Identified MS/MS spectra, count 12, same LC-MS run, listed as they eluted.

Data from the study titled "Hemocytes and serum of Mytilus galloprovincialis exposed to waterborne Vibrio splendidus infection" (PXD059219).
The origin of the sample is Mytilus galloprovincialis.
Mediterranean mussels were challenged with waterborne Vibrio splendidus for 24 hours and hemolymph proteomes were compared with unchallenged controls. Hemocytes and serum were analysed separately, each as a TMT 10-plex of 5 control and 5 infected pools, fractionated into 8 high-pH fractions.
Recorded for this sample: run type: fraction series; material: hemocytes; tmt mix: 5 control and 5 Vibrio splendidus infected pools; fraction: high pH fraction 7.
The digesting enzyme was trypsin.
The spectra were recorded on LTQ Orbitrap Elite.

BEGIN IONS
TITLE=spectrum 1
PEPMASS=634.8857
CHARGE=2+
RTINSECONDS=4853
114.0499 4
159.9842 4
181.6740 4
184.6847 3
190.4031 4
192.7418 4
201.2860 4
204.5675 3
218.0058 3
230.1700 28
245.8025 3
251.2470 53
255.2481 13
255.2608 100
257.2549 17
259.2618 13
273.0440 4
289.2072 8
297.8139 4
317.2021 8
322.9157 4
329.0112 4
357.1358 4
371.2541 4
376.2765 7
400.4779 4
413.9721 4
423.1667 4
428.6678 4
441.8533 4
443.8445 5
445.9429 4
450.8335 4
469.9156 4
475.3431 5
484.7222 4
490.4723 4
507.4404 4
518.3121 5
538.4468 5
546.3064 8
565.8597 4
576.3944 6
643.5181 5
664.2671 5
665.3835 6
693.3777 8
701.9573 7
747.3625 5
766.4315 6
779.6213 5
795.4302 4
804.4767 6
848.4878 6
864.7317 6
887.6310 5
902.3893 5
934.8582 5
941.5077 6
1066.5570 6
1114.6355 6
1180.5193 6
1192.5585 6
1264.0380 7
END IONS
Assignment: (tmt)-SQTFTVK(tmt)
Match confidence: good, 90%
Alternative assignments: n/a
Identified fragments: 230.17 whole tag | 289.21 a1 | 317.20 b1 | 376.28 y1 | 475.34 y2 | 518.31 a3 | 546.31 b3 | 576.39 y3 | 665.38 a4 | 693.38 b4

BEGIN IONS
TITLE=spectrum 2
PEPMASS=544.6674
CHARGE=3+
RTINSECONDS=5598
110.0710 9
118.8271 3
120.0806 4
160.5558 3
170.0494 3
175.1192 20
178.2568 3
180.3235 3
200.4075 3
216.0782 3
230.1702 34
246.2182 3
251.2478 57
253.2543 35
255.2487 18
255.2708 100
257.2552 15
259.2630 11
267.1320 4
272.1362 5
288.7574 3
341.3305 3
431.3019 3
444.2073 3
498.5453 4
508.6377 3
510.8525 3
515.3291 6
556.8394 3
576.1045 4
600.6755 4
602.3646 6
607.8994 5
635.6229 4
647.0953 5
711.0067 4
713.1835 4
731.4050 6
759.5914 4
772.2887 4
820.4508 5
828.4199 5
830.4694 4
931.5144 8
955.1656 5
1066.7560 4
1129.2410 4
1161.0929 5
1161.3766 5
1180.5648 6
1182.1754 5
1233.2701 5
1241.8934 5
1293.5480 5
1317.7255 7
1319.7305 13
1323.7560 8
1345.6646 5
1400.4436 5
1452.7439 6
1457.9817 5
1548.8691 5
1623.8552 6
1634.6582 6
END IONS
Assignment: (tmt)-K(tmt)NTVESILNR
Match confidence: good, 90%
Alternative assignments: n/a
Identified fragments: 175.12 y1 | 230.17 whole tag | 272.14 y2-NH3 | 515.33 y4 | 602.36 y5 | 731.41 y6 | 830.47 y7 | 931.51 y8

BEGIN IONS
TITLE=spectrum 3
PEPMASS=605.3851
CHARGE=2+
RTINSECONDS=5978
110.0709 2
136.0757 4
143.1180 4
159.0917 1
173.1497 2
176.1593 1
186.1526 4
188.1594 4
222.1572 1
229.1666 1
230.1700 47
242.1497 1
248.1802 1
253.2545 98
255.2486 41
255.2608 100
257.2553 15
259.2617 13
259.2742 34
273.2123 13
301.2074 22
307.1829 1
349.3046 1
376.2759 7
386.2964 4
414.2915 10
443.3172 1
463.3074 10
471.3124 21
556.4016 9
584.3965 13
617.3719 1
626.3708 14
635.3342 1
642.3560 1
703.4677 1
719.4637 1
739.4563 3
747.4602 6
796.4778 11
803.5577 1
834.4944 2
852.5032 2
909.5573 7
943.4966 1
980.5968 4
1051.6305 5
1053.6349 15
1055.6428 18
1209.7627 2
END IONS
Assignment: (tmt)-ALGIYSK(tmt)
Match confidence: firm, 99%
Alternative assignments: n/a
Identified fragments: 136.08 imm(Y) | 230.17 whole tag | 273.21 a1 | 301.21 b1 | 376.28 y1 | 386.30 a2 | 414.29 b2 | 443.32 a3 | 463.31 y2 | 471.31 b3 | 556.40 a4 | 584.40 b4 | 626.37 y3 | 719.46 a5 | 739.46 y4 | 747.46 b5 | 796.48 y5 | 834.49 b6 | 909.56 y6 | 1209.76 prec

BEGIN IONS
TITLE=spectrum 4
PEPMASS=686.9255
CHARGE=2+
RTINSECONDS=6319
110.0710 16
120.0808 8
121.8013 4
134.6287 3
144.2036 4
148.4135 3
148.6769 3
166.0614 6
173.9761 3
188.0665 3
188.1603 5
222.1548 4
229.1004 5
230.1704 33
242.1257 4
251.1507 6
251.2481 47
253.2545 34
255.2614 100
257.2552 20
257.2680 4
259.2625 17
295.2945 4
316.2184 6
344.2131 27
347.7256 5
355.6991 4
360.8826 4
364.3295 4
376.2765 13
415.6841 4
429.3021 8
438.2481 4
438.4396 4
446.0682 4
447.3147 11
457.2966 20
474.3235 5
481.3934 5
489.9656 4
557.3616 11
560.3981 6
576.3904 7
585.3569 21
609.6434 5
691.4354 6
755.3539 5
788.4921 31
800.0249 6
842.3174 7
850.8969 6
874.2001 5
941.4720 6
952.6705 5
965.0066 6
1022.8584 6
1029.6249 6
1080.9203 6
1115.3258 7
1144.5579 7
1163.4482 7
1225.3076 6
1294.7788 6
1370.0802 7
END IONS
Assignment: (tmt)-NLQPMLAK(tmt)
Match confidence: firm, 99%
Alternative assignments: n/a
Identified fragments: 230.17 whole tag | 316.22 a1 | 344.21 b1 | 376.28 y1 | 429.30 a2 | 447.31 y2 | 457.30 b2 | 557.36 a3 | 560.40 y3 | 585.36 b3 | 691.44 y4 | 788.49 y5 | 1029.62 y7

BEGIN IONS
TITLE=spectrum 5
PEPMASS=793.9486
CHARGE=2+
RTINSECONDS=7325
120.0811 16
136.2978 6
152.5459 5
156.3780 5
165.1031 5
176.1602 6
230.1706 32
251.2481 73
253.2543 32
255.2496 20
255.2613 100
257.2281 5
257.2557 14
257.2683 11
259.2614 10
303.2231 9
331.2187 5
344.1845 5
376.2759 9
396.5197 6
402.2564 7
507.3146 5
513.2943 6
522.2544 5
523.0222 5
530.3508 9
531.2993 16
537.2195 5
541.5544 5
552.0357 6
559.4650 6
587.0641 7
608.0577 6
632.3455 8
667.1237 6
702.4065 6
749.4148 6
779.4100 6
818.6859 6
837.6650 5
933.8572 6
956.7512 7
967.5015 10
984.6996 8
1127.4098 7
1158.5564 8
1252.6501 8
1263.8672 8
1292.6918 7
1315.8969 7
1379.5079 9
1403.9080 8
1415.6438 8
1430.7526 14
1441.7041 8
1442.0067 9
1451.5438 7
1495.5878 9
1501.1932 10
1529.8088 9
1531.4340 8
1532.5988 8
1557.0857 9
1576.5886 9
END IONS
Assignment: (tmt)-TAETFTSIMK(tmt)
Match confidence: good, 90%
Alternative assignments: n/a
Identified fragments: 120.08 imm(F) | 230.17 whole tag | 303.22 a1 | 331.22 b1 | 376.28 y1 | 402.26 b2 | 507.31 y2 | 513.29 b3-H2O | 531.30 b3 | 632.35 b4 | 779.41 b5 | 967.50 b7

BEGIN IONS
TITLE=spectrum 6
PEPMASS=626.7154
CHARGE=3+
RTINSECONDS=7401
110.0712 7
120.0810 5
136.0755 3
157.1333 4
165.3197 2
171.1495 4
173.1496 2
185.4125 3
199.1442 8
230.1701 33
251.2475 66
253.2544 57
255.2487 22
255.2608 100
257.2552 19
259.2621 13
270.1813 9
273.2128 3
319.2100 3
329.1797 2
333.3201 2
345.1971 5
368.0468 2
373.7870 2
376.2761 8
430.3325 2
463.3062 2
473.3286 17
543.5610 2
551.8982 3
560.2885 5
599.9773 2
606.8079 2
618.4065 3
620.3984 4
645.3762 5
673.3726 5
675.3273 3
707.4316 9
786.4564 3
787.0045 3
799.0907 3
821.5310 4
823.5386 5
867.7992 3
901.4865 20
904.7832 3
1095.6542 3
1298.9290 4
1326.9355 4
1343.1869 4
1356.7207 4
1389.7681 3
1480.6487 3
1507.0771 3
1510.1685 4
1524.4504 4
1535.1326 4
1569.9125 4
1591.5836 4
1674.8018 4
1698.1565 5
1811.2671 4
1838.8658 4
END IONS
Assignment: (tmt)-DTNLLDK(tmt)FPK(tmt)
Match confidence: good, 90%
Alternative assignments: n/a
Identified fragments: 120.08 imm(F) | 230.17 whole tag | 345.20 b1 | 376.28 y1 | 473.33 y2 | 560.29 b3 | 620.40 y3 | 645.38 a4 | 673.37 b4 | 786.46 b5 | 901.49 b6

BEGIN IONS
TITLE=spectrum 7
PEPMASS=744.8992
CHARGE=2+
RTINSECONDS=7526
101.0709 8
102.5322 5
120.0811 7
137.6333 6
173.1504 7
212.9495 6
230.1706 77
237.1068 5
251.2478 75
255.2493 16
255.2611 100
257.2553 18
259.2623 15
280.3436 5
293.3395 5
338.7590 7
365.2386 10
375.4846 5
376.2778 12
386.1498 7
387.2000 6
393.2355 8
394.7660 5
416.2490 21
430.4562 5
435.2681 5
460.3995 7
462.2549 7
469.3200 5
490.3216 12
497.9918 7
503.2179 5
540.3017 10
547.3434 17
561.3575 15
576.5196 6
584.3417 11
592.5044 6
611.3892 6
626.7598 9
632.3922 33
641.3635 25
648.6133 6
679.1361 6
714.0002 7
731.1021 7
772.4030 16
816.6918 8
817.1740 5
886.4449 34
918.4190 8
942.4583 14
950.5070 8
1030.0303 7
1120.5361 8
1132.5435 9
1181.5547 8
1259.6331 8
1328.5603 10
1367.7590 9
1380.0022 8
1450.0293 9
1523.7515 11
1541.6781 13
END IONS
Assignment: (tmt)-YFTWDGNK(tmt)
Match confidence: good, 90%
Alternative assignments: n/a
Identified fragments: 120.08 imm(F) | 230.17 whole tag | 365.24 a1 | 376.28 y1 | 393.24 b1 | 490.32 y2 | 540.30 b2 | 547.34 y3 | 942.46 b5

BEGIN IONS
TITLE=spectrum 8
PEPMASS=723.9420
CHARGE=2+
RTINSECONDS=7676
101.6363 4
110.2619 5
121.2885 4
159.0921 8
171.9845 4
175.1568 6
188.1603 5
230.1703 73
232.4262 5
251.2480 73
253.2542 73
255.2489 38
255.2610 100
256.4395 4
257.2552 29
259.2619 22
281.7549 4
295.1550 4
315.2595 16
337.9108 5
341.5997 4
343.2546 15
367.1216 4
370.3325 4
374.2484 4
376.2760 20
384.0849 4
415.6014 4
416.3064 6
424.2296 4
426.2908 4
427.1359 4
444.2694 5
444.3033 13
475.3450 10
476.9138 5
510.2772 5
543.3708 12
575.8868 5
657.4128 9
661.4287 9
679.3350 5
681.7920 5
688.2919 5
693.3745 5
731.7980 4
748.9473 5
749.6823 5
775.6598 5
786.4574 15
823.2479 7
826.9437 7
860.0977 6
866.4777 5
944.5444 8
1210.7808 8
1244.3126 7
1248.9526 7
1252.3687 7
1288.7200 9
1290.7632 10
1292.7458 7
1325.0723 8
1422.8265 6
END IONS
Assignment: (tmt)-LTVNEWVK(tmt)
Match confidence: firm, 99%
Alternative assignments: n/a
Identified fragments: 159.09 imm(W) | 230.17 whole tag | 315.26 a1 | 343.25 b1 | 376.28 y1 | 416.31 a2 | 426.29 b2-H2O | 444.30 b2 | 475.35 y2 | 543.37 b3 | 657.41 b4 | 661.43 y3 | 786.46 b5

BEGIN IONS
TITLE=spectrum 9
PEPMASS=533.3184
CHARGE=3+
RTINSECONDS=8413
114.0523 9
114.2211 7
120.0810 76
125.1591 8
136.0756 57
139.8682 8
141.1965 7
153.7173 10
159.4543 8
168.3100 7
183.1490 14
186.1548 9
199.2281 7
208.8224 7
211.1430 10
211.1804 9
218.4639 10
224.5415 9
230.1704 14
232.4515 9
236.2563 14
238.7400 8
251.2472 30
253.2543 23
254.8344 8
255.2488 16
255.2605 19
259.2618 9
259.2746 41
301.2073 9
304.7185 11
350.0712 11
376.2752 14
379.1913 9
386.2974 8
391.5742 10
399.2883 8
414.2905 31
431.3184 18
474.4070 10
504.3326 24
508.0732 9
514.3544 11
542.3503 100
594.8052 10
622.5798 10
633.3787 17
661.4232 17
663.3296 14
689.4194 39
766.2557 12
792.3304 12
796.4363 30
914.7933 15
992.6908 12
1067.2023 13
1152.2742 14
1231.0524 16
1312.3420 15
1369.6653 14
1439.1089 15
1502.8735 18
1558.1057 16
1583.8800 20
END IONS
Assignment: (tmt)-ALQFLYEQK(tmt)
Match confidence: firm, 99%
Alternative assignments: n/a
Identified fragments: 120.08 imm(F) | 136.08 imm(Y) | 230.17 whole tag | 301.21 b1 | 376.28 y1 | 386.30 a2 | 414.29 b2 | 504.33 y2 | 514.35 a3 | 542.35 b3 | 633.38 y3 | 661.42 a4 | 689.42 b4 | 796.44 y4

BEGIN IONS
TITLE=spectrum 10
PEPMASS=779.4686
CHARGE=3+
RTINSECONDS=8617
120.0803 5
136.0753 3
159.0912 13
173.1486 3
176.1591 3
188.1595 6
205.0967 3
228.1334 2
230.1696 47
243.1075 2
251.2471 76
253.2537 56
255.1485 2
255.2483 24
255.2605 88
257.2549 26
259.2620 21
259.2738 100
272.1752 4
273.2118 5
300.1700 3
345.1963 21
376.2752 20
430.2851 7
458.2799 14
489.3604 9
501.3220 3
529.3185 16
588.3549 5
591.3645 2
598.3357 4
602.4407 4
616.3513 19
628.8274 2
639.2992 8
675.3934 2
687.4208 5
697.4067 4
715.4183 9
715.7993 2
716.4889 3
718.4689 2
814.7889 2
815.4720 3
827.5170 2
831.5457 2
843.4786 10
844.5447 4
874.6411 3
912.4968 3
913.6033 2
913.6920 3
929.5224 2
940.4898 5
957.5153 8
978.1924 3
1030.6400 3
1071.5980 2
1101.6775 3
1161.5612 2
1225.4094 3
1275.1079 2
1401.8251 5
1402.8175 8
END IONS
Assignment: (tmt)-YMDK(tmt)PDVVVLTQLK(tmt)
Match confidence: good, 90%
Alternative assignments: n/a
Identified fragments: 136.08 imm(Y) | 230.17 whole tag | 376.28 y1 | 489.36 y2 | 639.30 b3 | 718.47 y4 | 831.55 y5 | 913.60 y6-NH3

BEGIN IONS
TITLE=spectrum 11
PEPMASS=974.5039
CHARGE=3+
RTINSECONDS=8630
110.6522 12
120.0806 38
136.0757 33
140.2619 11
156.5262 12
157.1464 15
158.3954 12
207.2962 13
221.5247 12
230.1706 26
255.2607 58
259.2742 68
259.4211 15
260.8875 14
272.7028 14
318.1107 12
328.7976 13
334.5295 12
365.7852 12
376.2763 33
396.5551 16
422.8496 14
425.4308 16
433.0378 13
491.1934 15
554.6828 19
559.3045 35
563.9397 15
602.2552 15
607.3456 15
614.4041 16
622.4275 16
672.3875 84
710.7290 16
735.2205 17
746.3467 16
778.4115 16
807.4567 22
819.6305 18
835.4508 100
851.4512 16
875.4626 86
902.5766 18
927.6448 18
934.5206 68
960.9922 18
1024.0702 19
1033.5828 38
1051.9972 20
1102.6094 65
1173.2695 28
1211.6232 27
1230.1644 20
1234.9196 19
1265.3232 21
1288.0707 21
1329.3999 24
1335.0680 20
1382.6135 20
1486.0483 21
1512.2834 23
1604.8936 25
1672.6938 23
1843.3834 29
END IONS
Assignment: (tmt)-TNNLYVVSFYTSNSVQPGNC(cam)AK(tmt)
Match confidence: good, 90%
Alternative assignments: n/a
Identified fragments: 120.08 imm(F) | 136.08 imm(Y) | 230.17 whole tag | 376.28 y1 | 559.30 b3 | 607.35 y3 | 672.39 b4 | 778.41 y5 | 807.46 a5 | 835.45 b5 | 875.46 y6 | 934.52 b6 | 1033.58 b7

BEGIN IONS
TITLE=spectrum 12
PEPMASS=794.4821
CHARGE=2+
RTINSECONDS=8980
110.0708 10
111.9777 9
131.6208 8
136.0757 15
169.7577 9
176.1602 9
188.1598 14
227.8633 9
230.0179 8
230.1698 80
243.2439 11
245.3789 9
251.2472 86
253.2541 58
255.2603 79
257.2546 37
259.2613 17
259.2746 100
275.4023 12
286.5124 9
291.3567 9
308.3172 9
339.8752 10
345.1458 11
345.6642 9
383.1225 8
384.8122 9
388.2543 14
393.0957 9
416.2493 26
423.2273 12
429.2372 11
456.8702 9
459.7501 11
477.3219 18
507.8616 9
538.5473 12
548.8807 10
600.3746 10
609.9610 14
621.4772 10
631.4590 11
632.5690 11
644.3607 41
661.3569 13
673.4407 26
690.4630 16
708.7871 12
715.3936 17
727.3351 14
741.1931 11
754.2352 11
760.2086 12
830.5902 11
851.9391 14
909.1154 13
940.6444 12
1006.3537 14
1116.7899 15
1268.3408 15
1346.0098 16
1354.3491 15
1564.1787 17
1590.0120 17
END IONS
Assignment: (tmt)-WIDALSPVTK(tmt)
Match confidence: good, 90%
Alternative assignments: n/a
Identified fragments: 230.17 whole tag | 388.25 a1 | 416.25 b1 | 477.32 y2 | 644.36 b3 | 673.44 y4 | 715.39 b4